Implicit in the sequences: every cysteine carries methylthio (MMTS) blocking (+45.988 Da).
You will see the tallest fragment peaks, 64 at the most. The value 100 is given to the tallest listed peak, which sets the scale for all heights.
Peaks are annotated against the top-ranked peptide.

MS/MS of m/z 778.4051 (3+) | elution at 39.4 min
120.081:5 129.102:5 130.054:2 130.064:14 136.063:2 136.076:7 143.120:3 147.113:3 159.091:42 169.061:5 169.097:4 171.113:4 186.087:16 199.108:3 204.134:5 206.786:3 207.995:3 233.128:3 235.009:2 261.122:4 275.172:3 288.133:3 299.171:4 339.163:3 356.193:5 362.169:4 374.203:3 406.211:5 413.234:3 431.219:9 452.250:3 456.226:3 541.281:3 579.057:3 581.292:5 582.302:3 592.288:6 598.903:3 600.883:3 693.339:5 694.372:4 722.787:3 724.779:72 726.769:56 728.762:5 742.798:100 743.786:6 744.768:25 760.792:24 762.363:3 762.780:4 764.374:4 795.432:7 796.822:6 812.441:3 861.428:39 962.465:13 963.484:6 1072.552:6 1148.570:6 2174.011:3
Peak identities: {"129.102": "y1-H2O", "136.076": "imm. Y", "147.113": "y1", "159.091": "imm. W", "169.061": "b2-NH3", "186.087": "b2", "204.134": "y2", "275.172": "y3", "288.133": "y5-NH3(2+)", "299.171": "b3", "339.163": "b4-NH3", "356.193": "b4", "362.169": "int. TPY", "406.211": "y4", "431.219": "y8(2+)", "452.250": "b5-NH3", "456.226": "int. WTPA", "581.292": "b6-NH3", "592.288": "y5", "693.339": "y6", "694.372": "b7-NH3", "764.374": "y7", "795.432": "b8-NH3", "812.441": "b8", "861.428": "y8", "962.465": "y9", "1072.552": "b10", "1148.570": "y10"}
Candidate peptides:
* ANLGLELTPYLWTPATWMAGK (confidence 0.99)
Modified residues: none; Monoisotopic mass: 2332.1926 Da; Precursor error: +0.4 ppm; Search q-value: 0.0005; Precursor neutral mass: 2332.193 Da

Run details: The peptides result from digestion with trypsin. Fragmentation by HCD; spectra measured on Orbitrap Exploris 480.